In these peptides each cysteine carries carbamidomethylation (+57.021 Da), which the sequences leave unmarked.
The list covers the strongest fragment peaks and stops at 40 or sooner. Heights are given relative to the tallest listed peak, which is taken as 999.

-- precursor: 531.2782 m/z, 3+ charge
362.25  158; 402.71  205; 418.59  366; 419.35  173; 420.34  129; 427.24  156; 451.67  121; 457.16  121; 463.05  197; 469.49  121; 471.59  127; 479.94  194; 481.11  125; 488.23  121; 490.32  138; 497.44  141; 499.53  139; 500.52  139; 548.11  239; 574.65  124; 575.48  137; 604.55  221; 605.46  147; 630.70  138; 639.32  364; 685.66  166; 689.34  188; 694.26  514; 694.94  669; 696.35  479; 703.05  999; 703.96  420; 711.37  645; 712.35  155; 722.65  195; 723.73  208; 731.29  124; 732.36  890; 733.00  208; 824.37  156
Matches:
1. KSGKGFYIYQEGSK: almost certain, 99%
PTMs: none
Molecular formula: C73H110N18O22
Theoretical neutral mass: 1590.8042 Da
Precursor error: +5.4 ppm
Intensity explained: 20%
Cleavages seen: 4 of 13
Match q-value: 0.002
From protein: Trifunctional enzyme subunit alpha, mitochondrial (Hadha, Q8BMS1)
Identified fragments:
362.25  158 = ?; 402.71  205 = ?; 418.59  366 = ?; 419.35  173 = ?; 420.34  129 = ?; 427.24  156 = ?; 451.67  121 = ?; 457.16  121 = ?; 463.05  197 = ?; 469.49  121 = ?; 471.59  127 = ?; 479.94  194 = ?; 481.11  125 = ?; 488.23  121 = ?; 490.32  138 = ?; 497.44  141 = ?; 499.53  139 = ?; 500.52  139 = ?; 548.11  239 = y5; 574.65  124 = ?; 575.48  137 = ?; 604.55  221 = ?; 605.46  147 = ?; 630.70  138 = ?; 639.32  364 = ?; 685.66  166 = ?; 689.34  188 = ?; 694.26  514 = ?; 694.94  669 = ?; 696.35  479 = ?; 703.05  999 = ?; 703.96  420 = ?; 711.37  645 = y6; 712.35  155 = y6 isotope; 722.65  195 = ?; 723.73  208 = ?; 731.29  124 = ?; 732.36  890 = y13++; 733.00  208 = ?; 824.37  156 = y7

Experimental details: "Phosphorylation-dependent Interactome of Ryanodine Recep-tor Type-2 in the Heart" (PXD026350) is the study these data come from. Sampled organism(s): Mus musculus. The study maps proteins that bind the cardiac ryanodine receptor RyR2 in mouse ventricles and asks how phosphorylation at serine 2814 changes these interactions. Wild-type ventricular lysates were pulled down with anti-RyR2 antibody, IgG isotype control or beads only. Parallel anti-RyR2 pull-downs were done from wild-type, S2814A (non-phosphorylatable) and S2814D (phosphomimetic) knock-in mice. Sample details: material: heart ventricle lysate. Peptides were generated by digestion with trypsin. Fragmentation was carried out by CID, with LTQ Orbitrap Discovery as the instrument. Fragment m/z values are accurate only to about 0.5.